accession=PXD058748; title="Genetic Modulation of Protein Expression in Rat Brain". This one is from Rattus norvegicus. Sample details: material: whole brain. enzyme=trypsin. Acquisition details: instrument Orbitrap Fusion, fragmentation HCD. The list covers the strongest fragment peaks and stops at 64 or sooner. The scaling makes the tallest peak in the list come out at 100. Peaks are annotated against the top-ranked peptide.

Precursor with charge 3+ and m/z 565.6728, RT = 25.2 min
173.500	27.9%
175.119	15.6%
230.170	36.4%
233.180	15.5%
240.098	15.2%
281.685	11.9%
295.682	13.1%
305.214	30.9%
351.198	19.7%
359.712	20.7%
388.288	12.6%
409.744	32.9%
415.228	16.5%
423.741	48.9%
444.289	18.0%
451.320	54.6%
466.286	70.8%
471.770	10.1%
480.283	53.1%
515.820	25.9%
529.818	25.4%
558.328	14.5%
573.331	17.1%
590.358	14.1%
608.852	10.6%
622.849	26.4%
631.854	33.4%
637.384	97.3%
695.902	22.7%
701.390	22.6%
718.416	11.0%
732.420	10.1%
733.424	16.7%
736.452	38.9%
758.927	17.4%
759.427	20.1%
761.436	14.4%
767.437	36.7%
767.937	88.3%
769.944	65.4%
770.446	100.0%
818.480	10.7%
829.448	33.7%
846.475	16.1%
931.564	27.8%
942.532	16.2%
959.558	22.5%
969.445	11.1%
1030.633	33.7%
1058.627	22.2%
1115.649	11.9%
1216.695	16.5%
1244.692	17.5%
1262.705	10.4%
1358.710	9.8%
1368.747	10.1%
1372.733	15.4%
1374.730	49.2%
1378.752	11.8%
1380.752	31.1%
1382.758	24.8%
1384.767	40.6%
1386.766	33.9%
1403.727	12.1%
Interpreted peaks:
451.320  y1 +K(+304.21)
590.358  b2 +(+304.21)-RE
295.682  b2(2+)
718.416  b3 +Q
359.712  b3(2+)
846.475  b4 +Q
423.741  b4(2+)
558.328  b6(2+) +RL
1244.692  b7 +E
622.849  b7(2+)
1216.695  y7-18
608.852  y7-18(2+)
573.331  b2-17
701.390  b3-17
351.198  b3-17(2+)
829.448  b4-17
415.228  b4-17(2+)
818.480  a4
305.214  cleaved tag
Peptide call: (+304.21)-REQQRLEK(+304.21)
Certainty: fair
Also possible: (+304.21)-REQQLREK(+304.21) - speculative